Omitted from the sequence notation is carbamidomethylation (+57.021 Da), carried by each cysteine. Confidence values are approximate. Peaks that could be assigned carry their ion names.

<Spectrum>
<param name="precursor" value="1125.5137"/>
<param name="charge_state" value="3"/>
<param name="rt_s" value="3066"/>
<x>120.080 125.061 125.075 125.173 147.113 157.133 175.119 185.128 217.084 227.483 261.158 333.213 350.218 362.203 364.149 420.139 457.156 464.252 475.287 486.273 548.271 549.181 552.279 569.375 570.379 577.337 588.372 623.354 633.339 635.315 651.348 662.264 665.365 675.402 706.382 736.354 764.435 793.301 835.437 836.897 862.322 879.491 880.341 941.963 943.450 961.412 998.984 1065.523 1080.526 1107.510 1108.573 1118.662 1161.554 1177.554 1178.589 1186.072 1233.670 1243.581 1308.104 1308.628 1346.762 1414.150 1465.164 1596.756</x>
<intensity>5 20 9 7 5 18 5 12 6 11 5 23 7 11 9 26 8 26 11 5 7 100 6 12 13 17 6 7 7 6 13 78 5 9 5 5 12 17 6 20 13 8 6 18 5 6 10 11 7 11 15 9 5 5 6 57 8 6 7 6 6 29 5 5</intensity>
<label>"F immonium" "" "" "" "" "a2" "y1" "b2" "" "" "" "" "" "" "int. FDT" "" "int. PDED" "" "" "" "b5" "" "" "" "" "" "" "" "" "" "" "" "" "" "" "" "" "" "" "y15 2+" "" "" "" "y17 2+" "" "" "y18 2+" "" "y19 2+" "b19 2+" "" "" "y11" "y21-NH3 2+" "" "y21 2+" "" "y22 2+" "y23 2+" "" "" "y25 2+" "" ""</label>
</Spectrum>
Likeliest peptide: AIFDTPDEDPNYNPLPEERPGGFAWGEGQR
Estimated probability: 90%
Molecular formula: C150H212N40O50 | Error: -2.5 ppm | Bond coverage: 11 of 29 | Protein: Derlin (DERL2, F6PVF9) | Organism: Bos taurus | Residues whose order the peaks leave open: A1-I2, F3-T5, P6-D7, P10-N11, P14-L15, P16-R19, P20-Q29

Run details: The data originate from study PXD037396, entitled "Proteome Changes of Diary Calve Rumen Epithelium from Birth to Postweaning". Organism(s): Bos taurus. Conditions of this sample: strain: Holstein; material: rumen epithelium. Cleaved with trypsin. Data were collected with HCD fragmentation on Q Exactive HF.